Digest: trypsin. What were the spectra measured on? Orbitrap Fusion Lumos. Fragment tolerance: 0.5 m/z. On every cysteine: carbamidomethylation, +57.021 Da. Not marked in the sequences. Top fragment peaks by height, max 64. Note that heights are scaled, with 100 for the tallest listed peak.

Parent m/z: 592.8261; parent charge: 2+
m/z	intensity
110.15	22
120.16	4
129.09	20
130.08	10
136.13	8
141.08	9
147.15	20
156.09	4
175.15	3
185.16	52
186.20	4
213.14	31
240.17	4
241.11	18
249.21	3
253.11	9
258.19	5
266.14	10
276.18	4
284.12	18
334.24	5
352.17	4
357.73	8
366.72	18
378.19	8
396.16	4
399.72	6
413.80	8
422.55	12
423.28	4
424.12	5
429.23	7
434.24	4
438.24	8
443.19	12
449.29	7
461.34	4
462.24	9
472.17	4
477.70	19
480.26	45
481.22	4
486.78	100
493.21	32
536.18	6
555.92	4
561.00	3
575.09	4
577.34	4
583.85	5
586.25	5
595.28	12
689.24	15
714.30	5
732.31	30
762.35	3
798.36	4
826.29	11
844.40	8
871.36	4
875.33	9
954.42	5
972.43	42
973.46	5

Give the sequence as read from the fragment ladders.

Neutral mass 1183.638 Da (precursor m/z 592.8261, 2+).

For the y series, read from the C-terminus and start from water plus a proton (19.018):
y1 147.15: +128.13 = K/Q
y2 284.12: +136.97 = H
y4 480.26: +196.14 = perhaps P + V (order unknown)
y5 595.28: +115.02 = D
y6 732.31: +137.03 = H
y(n) 875.33: +143.02 = a gap of unknown composition
y(n) 972.43: +97.10 = P
Delta mass, final y ion to intact peptide (MH+): 212.21 = perhaps D + P, or L/I + V (order unknown)

Together the steps give <212.21>P<143.02>HD<196.14>H(K/Q), with each open stretch written as its mass.

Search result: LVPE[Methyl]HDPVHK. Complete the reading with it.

Gap 212.21 -> LV (212.152)
Gap 143.02 -> E[Methyl] (143.058)
Gap 196.14 -> PV (196.121)
Calculated mass 1183.635 Da; observed 1183.638 Da.

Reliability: 0.90
Labelled peaks: 110.15 (imm(H)) | 129.09 (y1-H2O) | 147.15 (y1) | 185.16 (a2) | 213.14 (b2) | 266.14 (y2-H2O) | 284.12 (y2) | 357.73 (y6-H2O²⁺) | 366.72 (y6²⁺) | 438.24 (y7²⁺) | 462.24 (y4-H2O) | 477.70 (y8-H2O²⁺) | 480.26 (y4) | 481.22 (y4 isotope) | 486.78 (y8²⁺) | 577.34 (y5-H2O) | 583.85 (p-H2O²⁺) | 595.28 (y5) | 714.30 (y6-H2O) | 732.31 (y6) | 875.33 (y7) | 954.42 (y8-H2O) | 972.43 (y8) | 973.46 (y8 isotope)